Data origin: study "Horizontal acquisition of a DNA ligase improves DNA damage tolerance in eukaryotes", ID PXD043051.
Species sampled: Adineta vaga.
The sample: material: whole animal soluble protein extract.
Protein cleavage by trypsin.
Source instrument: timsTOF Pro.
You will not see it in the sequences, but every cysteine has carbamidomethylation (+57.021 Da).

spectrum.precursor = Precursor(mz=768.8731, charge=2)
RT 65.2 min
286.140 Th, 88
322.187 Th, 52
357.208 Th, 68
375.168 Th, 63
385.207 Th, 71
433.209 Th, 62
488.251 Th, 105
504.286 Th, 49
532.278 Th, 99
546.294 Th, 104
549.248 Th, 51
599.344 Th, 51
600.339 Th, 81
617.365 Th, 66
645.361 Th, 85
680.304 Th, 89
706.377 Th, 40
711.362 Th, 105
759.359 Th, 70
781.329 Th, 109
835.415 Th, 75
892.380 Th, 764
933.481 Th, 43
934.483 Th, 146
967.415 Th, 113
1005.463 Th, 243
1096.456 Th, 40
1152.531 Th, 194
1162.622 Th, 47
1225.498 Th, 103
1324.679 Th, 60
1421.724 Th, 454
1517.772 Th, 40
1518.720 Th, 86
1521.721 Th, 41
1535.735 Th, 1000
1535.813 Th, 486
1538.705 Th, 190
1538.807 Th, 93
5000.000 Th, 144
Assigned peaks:
322.19 y2
680.30 y5
892.38 y7
1005.46 y8
1152.53 y9
286.14 b3
385.21 b4
532.28 b5
645.36 b6
504.29 a5
617.37 a6
433.21 int. GEVF
Top hit: VGEVFLPDDQDFR, secure, 99%
Monoisotopic mass: 1535.7256 Da; Precursor error: +3.9 ppm; Intensity explained: 32%; Bond coverage: 6 of 12; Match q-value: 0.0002; Neutral mass: 1535.732 Da; Order not fixed by the main ion series: V1-E3, P7-D8, D9-D11, F12-R13